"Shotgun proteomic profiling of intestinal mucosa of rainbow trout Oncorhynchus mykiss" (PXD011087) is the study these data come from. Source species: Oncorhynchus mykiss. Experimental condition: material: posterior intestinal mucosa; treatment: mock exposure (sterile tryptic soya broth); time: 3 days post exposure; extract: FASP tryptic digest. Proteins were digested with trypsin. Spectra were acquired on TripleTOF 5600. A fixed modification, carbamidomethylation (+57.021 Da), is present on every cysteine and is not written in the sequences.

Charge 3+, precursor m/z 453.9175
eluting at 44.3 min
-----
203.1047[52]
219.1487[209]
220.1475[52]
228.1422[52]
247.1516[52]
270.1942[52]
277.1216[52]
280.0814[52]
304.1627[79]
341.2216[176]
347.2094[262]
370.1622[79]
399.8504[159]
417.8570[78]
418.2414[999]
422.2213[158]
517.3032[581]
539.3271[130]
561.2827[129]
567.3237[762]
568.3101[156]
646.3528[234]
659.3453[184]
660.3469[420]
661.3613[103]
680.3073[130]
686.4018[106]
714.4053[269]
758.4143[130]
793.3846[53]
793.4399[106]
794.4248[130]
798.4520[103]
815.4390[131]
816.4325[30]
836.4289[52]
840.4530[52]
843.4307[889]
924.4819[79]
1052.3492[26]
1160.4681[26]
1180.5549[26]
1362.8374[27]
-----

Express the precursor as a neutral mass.
With 1.00728 as the proton mass, (m/z − 1.00728) × 3 = 1358.731 Da.

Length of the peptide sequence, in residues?
It has 12 residues.

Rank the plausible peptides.
RLAPEFEVAATR 0.99

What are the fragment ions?
270.1942  b2
347.2094  y3
418.2414  y4
422.2213  b7^2
517.3032  y5
539.3271  a5
567.3237  b5
646.3528  y6
686.4018  a6
714.4053  b6
815.4390  a7
843.4307  b7
924.4819  b8-18